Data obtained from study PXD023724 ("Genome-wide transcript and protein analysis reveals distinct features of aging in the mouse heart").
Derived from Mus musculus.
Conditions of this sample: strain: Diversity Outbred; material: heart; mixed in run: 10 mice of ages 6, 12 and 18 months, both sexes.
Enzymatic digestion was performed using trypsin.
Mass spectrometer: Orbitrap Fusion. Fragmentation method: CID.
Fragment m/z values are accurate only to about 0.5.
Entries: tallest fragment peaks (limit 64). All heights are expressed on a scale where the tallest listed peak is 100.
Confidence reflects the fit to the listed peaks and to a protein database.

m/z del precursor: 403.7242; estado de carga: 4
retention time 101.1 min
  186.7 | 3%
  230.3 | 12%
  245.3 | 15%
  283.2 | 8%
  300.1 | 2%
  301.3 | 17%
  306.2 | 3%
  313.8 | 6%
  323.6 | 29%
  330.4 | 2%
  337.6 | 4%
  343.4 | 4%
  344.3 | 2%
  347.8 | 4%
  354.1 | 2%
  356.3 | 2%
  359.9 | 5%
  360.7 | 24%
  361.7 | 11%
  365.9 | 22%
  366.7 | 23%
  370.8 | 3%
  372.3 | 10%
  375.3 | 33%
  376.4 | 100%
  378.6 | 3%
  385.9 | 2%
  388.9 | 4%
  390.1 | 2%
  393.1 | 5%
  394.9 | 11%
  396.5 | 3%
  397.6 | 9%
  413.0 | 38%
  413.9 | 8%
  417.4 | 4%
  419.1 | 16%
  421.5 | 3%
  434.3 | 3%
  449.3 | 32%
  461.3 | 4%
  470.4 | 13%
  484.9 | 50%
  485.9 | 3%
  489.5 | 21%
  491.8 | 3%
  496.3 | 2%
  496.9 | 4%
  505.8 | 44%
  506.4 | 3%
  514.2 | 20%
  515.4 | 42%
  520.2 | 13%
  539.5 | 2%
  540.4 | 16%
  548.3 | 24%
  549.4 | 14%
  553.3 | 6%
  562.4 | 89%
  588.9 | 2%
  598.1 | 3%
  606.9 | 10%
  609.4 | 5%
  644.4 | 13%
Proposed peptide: [+229.1629]-AVDEAADALLK[+229.1629] with a potassium ion in place of a proton (+37.956 Da); the site is not settled
Posterior probability: 0.90
Organism: Mus musculus | Observed mass: 1610.868 Da
What each peak is: {"y_1": 376.4, "y_2": 489.5, "y_2^2": 245.3, "y_6^2": 449.3, "y_7^2": 484.9, "y_9^2": 606.9, "b_1": 301.3, "b_3": 515.4, "b_4": 644.4, "b_7^2": 470.4, "b_8^2": 505.8, "b_9^2": 562.4, "a_2": 372.3}